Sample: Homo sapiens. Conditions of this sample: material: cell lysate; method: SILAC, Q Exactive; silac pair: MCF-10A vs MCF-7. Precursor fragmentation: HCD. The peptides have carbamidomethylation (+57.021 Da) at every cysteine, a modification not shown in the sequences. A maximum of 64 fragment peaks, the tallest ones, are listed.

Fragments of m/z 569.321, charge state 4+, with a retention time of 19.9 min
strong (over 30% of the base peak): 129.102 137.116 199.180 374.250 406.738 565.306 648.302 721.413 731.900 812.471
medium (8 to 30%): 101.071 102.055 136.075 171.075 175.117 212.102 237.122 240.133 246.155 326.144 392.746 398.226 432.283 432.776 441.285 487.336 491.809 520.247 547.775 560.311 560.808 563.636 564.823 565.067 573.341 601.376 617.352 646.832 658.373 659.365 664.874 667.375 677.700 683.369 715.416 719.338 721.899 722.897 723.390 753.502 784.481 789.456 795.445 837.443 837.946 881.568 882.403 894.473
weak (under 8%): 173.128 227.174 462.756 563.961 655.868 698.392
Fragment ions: 175.12 = y1+ | 246.16 = y2+ | 374.25 = y3+ | 487.34 = y4+ | 601.38 = y5+ | 715.42 = y6+ | 812.47 = y7+ | 406.74 = y7++ | 565.31 = y10++ | 646.83 = y11++ | 683.37 = y17+++ | 227.17 = b2+ | 753.50 = b6+ | 881.57 = b7+ | 441.29 = b7++ | 491.81 = b8++ | 573.34 = b9++ | 667.38 = b11++ | 731.90 = b12++ | 837.44 = b14++ | 894.47 = b15++ | 698.39 = y6-NH3+ | 795.45 = y7-NH3+ | 398.23 = y7-NH3++ | 432.28 = b7-H2O++ | 432.78 = b7-NH3++ | 658.37 = b11-H2O++ | 722.90 = b12-H2O++ | 723.39 = b12-NH3++ | 199.18 = a2+ | 564.82 = precursor-H2O++++ | 565.07 = precursor-NH3++++ | 212.10 = int PN | 326.14 = int PNN | 101.07 = imm Q | 102.06 = imm E | 136.08 = imm Y | 837.95 = b14++ isotope
What it could be:
- LIKRNKQTYSTEPNNLKAR (99%)
Mods: none
Molecular formula: C98H168N32O30
Bonds covered: 13 of 18
Species: Homo sapiens
Order not fixed by the main ion series: K3-K6, S10-T11